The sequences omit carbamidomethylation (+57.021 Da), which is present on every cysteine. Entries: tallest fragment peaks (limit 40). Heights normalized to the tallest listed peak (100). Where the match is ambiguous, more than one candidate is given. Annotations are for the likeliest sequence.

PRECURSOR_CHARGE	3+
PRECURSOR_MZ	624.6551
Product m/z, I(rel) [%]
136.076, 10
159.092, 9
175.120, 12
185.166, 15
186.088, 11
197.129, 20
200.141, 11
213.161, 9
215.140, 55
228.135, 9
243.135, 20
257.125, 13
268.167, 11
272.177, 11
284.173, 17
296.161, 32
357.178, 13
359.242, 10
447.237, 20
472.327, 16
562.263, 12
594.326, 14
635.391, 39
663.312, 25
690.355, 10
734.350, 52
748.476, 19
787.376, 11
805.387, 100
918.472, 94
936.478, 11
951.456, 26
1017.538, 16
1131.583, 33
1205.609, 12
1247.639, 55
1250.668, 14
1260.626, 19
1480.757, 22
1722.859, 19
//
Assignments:
mz,ion
284.173,y2 +HK
447.237,y3 +Y
562.263,y4 +D
663.312,y5 +T
734.350,y6 +A
805.387,y7 +A
918.472,y8 +L
1017.538,y9 +V
1131.583,y10 +N
1260.626,y11 +E
243.135,b2 +EL
787.376,y7-18
296.161,b3-18
594.326,b6-18
936.478,b9-18
215.140,a2
185.166,int(VL-28)
186.088,int(AN)
200.141,int(NL-28)
213.161,int(VL)
228.135,int(NL)
257.125,int(AAN)
357.178,int(NLE)
136.076,Imm-Y
Ranked matches: {"ELAANLENVLAATDYHK": 0.99}
PTMs: none | Molecular formula: C82H130N22O28 | Monoisotopic mass: 1870.9425 Da | Error: +0.5 ppm | Bonds covered: 11 of 16 | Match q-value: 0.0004

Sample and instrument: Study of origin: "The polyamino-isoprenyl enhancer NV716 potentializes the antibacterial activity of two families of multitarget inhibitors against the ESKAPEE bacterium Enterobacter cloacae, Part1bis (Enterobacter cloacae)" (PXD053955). The analysed material came from Enterobacter cloacae. Sample conditions: strain: ATCC 23355; material: cell lysate; extract: streptavidin enrichment of click-labelled proteins. The peptides come from proteins digested with trypsin. The mass spectrometer used for acquisition was Q Exactive Plus. Processing: isotope clusters collapsed and converted to charge 1; other peaks left as measured.